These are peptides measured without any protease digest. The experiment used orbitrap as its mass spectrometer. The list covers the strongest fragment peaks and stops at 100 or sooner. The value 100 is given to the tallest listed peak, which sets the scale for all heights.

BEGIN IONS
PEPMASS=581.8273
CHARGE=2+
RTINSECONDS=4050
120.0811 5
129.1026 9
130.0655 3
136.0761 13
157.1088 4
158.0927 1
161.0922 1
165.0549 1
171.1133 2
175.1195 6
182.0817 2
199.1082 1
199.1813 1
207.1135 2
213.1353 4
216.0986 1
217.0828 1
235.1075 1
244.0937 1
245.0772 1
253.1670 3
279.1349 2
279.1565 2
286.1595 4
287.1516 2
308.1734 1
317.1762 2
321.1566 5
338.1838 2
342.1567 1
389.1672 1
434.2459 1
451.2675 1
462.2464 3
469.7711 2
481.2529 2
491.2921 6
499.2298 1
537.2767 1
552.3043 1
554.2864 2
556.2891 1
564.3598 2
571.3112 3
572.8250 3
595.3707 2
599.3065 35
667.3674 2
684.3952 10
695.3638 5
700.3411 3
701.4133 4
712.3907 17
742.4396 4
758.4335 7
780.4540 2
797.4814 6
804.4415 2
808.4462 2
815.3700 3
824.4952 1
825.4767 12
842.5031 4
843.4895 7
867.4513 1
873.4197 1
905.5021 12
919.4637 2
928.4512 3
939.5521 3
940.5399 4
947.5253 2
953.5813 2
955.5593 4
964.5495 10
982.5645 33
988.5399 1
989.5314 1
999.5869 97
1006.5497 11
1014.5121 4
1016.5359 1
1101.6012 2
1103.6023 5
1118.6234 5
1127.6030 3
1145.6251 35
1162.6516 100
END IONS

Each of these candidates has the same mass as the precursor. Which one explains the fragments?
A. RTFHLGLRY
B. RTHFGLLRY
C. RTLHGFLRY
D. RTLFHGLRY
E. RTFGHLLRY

E, i.e. RTFGHLLRY. b and y ions matched to peaks: 9 for A, 10 for B, 8 for C, 8 for D and 12 for E.

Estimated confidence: 99%
Marked peaks: immonium F 120.0811; immonium Y 136.0761; y1 182.0817; internal GHL 308.1734; y2-NH3 321.1566; y2 338.1838; internal FGH 342.1567; y3-NH3 434.2459; y3 451.2675; b4 462.2464; b8++ 491.2921; a5 571.3112; parent-H2O++ 572.8250; b5 599.3065; a6 684.3952; b6-NH3 695.3638; y5 701.4133; b6 712.3907; y6 758.4335; a7 797.4814; b7-NH3 808.4462; b7 825.4767; y7 905.5021; b8-NH3 964.5495; y8-H2O 988.5399; y8-NH3 989.5314; y8 1006.5497; parent 1162.6516